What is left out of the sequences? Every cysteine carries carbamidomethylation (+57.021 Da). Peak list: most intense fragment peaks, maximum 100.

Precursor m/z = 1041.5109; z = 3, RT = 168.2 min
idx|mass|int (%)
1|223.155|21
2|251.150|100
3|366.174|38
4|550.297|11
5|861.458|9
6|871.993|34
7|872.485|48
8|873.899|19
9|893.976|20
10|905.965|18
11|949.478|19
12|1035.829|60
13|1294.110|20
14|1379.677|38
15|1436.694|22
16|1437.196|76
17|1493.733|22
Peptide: HLDGICHIYVSQHADLDKAWNVAFNAK
Confidence in the match: tentative, 60%
Also possible: something unlisted, tentative, 40%
Fragment matches: a2 = 223.155 | b2 = 251.150 | b3 = 366.174 | y5 = 550.297 | b15(2+) = 873.899 | y16-NH3(2+) = 905.965 | y8 = 949.478 | parent-NH3(3+) = 1035.829 | y22(2+) = 1294.110 | y25(2+) = 1436.694

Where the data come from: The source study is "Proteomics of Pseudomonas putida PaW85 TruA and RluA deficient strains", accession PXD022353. Species sampled: Pseudomonas putida KT2440. The protease used was trypsin. The data come from LTQ Orbitrap XL.